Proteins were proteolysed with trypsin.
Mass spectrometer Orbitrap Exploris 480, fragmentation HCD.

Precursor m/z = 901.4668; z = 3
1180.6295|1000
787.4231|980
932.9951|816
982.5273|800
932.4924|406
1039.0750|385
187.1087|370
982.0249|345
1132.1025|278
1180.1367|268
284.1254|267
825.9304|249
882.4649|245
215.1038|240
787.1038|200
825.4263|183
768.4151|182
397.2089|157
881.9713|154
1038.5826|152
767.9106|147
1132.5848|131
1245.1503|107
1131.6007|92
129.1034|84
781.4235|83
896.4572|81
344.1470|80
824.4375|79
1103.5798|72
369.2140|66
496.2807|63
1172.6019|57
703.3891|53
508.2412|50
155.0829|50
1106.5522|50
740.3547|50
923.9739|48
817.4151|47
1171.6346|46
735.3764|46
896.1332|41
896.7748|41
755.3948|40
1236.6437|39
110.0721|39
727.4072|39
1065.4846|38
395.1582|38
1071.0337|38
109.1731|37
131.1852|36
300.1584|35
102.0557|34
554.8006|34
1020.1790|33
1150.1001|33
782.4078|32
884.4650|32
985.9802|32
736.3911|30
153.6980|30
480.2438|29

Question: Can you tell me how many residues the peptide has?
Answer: Its length is 25 residues.

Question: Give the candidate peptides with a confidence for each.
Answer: DVEPGEIVTIDEQGLHSRPGLTSPR
Est. probability: 99%
Other candidates: none

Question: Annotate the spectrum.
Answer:
932.9951	y17²⁺ isotope
982.5273	y18²⁺ isotope
932.4924	y17²⁺
187.1087	a2
982.0249	y18²⁺
1180.1367	y22²⁺
284.1254	internal-EPG
825.9304	y15²⁺ isotope
882.4649	y16²⁺ isotope
215.1038	b2
825.4263	y15²⁺
768.4151	y14²⁺ isotope
397.2089	internal-PGEI
881.9713	y16²⁺
767.9106	y14²⁺
1131.6007	y21²⁺
344.1470	b3
369.2140	internal-PGLT
496.2807	internal-PGEIV
1172.6019	b22²⁺
703.3891	y13²⁺
740.3547	b7
923.9739	y17-NH3²⁺
110.0721	immonium H
727.4072	y7
300.1584	internal-GEI
102.0557	immonium E

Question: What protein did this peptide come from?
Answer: Amidophosphoribosyltransferase (purF, A0A8S0X4Q0), residues 218 to 242.